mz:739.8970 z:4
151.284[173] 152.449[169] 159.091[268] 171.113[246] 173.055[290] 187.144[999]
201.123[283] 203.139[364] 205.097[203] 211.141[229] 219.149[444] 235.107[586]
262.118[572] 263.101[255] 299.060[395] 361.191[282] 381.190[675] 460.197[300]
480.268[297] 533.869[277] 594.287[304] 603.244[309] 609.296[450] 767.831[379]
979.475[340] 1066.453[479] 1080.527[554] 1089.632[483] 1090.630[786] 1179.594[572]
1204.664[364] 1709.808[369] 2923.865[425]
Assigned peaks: [(187.144, "a2"), (609.296, "b6"), (1080.527, "b11"), (1089.632, "y9"), (1179.594, "b12")]
Proposed peptide: TLEAGHVESVGVIVDFVDPNLTEFIKK
Probability correct: 0.60
Observed mass: 2955.559 Da

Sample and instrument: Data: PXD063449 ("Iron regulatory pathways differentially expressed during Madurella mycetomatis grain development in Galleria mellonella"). Sample source (organism): Madurella mycetomatis. The sample: strain: MM55; material: mycelia; treatment: iron limitation; time: 7 days; medium: iron-deplete yeast nitrogen base with glucose and glutamine, pH 6.5; extract: SDS lysate, FASP tryptic digest. Proteins were cut into peptides with trypsin. Setup: Q Exactive, HCD.